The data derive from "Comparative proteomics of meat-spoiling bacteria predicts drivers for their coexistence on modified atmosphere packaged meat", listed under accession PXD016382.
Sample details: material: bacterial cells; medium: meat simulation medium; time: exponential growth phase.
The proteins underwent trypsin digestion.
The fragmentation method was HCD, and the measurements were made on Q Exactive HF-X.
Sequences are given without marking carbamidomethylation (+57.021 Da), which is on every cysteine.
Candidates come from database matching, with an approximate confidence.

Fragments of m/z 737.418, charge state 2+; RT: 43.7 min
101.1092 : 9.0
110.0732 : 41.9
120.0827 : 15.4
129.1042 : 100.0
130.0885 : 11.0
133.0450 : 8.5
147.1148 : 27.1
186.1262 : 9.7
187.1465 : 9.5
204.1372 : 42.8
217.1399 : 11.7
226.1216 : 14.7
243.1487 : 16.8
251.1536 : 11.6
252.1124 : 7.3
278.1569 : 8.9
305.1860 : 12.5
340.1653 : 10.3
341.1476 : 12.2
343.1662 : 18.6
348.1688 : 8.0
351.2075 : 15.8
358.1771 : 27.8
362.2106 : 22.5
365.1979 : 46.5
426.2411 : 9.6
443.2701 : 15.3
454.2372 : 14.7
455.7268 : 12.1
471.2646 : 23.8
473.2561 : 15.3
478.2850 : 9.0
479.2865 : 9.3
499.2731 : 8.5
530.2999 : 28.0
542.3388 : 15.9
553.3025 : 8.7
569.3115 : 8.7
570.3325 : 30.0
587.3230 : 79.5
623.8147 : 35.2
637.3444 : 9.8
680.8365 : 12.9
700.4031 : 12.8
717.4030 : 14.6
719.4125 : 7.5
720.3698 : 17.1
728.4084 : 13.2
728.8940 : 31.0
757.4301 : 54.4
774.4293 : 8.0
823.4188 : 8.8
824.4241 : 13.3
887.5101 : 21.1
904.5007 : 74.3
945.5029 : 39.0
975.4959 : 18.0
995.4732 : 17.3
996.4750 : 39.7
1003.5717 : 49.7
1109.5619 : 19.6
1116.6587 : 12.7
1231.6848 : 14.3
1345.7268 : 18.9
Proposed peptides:
  KNDIVFGIGPAGTGK [0.99]
Calculated mass: 1472.7987 Da
Peak labels:
  129.10 y1-H2O
  587.32 y7
  904.50 y10
  757.43 y9
  1003.57 y11
  204.14 y2
  570.33 b5
  530.30 y6
  358.18 b3
  147.11 y1
  471.26 b4
  362.21 y4
  887.51 b8
  1345.73 y14
  343.17 int(NDI)
  243.15 b2
  542.34 a5
  120.08 immonium F
  443.27 a4
  226.12 b2-NH3
  454.24 b4-NH3
  717.40 b6
  1231.68 y13
  728.41 parent-H2O 2+
  700.40 y8
  1116.66 y12
  305.19 y3
  341.15 b3-NH3
  130.09 y1-NH3
  340.17 b3-H2O
  186.13 y2-H2O
  101.11 a1
  569.31 y7-H2O
  553.30 b5-NH3
  774.43 b7
Looks chimeric with: INHLGDWGTQFGK (2+), giving y3 351.21, b3 365.20, b4 478.29, y7 823.42, y9 995.47